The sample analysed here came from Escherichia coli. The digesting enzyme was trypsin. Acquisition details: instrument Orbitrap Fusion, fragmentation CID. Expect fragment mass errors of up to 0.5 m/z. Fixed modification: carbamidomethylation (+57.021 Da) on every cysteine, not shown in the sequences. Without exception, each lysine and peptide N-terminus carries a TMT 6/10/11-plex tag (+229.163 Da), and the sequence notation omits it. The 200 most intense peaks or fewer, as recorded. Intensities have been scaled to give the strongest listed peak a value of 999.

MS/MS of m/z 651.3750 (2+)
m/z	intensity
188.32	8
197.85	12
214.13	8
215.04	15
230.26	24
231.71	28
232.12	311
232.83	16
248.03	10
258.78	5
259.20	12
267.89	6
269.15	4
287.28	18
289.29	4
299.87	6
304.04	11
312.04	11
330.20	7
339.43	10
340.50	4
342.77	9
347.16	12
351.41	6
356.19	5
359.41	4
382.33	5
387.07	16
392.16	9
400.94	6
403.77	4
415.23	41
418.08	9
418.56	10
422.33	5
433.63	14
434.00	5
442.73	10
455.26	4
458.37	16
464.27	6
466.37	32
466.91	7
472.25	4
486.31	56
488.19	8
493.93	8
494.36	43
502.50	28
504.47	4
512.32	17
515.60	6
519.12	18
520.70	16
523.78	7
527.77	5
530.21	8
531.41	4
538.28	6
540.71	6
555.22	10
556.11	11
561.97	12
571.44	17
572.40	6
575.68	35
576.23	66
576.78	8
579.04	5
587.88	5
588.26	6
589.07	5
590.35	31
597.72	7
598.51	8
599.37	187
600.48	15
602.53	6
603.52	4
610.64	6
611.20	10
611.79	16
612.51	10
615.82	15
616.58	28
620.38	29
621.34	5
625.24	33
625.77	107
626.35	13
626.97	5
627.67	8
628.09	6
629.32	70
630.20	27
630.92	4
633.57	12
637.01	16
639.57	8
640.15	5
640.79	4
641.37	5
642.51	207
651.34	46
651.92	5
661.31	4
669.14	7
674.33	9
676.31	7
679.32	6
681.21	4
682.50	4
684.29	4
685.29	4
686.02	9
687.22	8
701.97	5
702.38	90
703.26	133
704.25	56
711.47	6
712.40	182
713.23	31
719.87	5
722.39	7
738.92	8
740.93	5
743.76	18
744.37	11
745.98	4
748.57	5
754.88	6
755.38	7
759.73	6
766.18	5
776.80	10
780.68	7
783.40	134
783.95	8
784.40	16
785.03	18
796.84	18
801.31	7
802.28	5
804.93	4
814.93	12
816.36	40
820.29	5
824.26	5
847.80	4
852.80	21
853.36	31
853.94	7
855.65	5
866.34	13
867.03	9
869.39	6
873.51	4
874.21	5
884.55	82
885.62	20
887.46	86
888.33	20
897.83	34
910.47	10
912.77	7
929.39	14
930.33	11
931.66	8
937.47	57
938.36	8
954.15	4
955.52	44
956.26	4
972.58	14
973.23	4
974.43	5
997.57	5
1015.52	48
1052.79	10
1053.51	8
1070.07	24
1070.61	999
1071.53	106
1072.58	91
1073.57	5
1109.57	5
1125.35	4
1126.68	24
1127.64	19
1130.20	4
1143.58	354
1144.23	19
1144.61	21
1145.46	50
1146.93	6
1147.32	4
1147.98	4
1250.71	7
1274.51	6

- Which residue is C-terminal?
  Arginine, R.

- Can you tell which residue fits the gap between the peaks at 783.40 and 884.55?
  The match is threonine (T): gap 101.15, residue mass 101.05.

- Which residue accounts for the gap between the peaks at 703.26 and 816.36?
  They sit 113.10 apart, and that matches leucine or isoleucine (L/I) (residue mass 113.08).

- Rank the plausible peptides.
  GQAIIATADGR
Conf.: 0.99
Not ruled out: none in contention

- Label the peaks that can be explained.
  y2 at 232.12, b2 at 415.23, b3 at 486.31, y6 at 590.35, b4 at 599.37, b4 13C at 600.48, precursor-18(2+) at 642.51, y7 at 703.26, y7 13C at 704.25, b5 at 712.40, b5 13C at 713.23, b6 at 783.40, y8 at 816.36, b7 at 884.55, b7 13C at 885.62, y9 at 887.46, y9 13C at 888.33, b8-18 at 937.47, b8-18 13C at 938.36, b8 at 955.52, y10 at 1015.52, b9 at 1070.61, b9 13C at 1071.53